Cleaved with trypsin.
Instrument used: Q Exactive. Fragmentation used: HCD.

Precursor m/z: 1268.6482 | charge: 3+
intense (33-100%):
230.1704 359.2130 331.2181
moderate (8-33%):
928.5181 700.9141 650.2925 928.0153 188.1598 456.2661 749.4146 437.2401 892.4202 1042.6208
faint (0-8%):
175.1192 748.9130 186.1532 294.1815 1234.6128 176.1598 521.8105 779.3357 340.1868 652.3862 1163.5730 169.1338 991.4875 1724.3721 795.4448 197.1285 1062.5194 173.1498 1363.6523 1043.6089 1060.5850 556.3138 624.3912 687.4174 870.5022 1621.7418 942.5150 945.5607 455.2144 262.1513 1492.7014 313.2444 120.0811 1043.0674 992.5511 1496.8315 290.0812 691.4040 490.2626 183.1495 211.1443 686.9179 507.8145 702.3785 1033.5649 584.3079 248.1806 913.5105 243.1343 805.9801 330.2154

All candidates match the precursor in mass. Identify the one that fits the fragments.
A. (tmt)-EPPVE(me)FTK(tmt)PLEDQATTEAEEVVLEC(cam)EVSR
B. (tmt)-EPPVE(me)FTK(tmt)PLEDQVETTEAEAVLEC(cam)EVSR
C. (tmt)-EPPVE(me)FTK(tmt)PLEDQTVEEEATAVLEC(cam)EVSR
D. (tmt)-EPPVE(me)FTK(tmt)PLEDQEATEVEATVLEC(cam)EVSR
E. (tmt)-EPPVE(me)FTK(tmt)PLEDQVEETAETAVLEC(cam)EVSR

C; (tmt)-EPPVE(me)FTK(tmt)PLEDQTVEEEATAVLEC(cam)EVSR. Matched ions (b and y): 16 for A, 18 for B, 22 for C, 18 for D and 19 for E.

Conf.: fairly confident, 90%
Peaks accounted for:
immonium F	120.0811
int PV-28	169.1338
y1	175.1192
int PL-28	183.1495
int PV	197.1285
int PL	211.1443
whole tag	230.1704
int VE(me)	243.1343
y2	262.1513
int EC(cam)	290.0812
int PPV	294.1815
a1	331.2181
int PVE(me)	340.1868
b1	359.2130
int PPVE(me)	437.2401
int PLED	455.2144
b2	456.2661
y4	490.2626
int PPVE(me)F	584.3079
a4	624.3912
y5	650.2925
b4	652.3862
b8^2	700.9141
y6	779.3357
b5	795.4448
b10^2	805.9801
b11^2	870.5022
y7	892.4202
b12^2	928.0153
b12^2 iso1	928.5181
b6	942.5150
int PVE(me)FTK(tmt)	945.5607
y8	991.4875
b14-18^2	1033.5649
y9	1062.5194
y10	1163.5730
y11	1234.6128
y12	1363.6523
y13	1492.7014
y14	1621.7418